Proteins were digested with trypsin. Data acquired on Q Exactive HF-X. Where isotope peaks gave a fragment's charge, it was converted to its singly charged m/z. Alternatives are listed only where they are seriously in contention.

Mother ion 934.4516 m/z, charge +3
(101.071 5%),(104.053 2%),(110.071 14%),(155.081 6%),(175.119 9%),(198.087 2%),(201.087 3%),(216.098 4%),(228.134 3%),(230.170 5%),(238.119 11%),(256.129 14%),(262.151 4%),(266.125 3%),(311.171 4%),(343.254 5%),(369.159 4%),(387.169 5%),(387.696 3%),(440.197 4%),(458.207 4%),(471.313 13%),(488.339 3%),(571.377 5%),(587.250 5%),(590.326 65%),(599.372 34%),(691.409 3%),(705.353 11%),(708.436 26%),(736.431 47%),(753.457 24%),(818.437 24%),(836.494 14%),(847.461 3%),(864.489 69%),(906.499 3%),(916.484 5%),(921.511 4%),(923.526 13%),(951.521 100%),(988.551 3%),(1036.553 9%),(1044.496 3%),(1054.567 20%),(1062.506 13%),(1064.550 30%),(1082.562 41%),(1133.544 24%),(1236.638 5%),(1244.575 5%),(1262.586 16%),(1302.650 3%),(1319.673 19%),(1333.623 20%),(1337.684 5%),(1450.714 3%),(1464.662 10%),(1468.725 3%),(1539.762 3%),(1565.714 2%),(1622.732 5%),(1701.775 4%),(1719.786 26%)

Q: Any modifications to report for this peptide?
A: Reportable modification: yes; a TMT 6/10/11-plex tag on the N-terminus.

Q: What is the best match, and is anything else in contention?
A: (tmt)-LQQHQSMPGTMAEAEDLDGGTLSR
Match probability: 99%

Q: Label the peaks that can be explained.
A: 175.119 is y1 +R; 262.151 is y2 +S; 590.326 is y6; 705.353 is y7 +D; 818.437 is y8 +L; 1062.506 is y10 +ED; 1133.544 is y11 +A; 1262.586 is y12 +E; 1333.623 is y13 +A; 1464.662 is y14 +M; 1565.714 is y15 +T; 1622.732 is y16 +G; 1719.786 is y17 +P; 343.254 is b1 +(tmt)-L; 471.313 is b2 +Q; 599.372 is b3 +Q; 736.431 is b4 +H; 864.489 is b5 +Q; 951.521 is b6 +S; 1082.562 is b7 +M; 1236.638 is b9 +PG; 1337.684 is b10 +T; 1468.725 is b11 +M; 1539.762 is b12 +A; 1044.496 is y10-H2O; 1244.575 is y12-H2O; 1701.775 is y17-H2O; 847.461 is b5-NH3; 1064.550 is b7-H2O; 1319.673 is b10-H2O; 1450.714 is b11-H2O; 571.377 is a3; 708.436 is a4; 836.494 is a5; 923.526 is a6; 1054.567 is a7; 155.081 is internal PG; 198.087 is internal QS-H2O; 201.087 is internal AE; 216.098 is internal QS; 238.119 is internal PGT-H2O; 256.129 is internal PGT; 266.125 is internal QH; 387.169 is internal MPGT; 458.207 is internal PGTMA; 587.250 is internal PGTMAE; 101.071 is imm. Q; 104.053 is imm. M; 110.071 is imm. H; 230.170 is tag ion

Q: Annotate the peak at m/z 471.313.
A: m/z 471.313 = b2; the first 2 residues (LQ), charge 1+.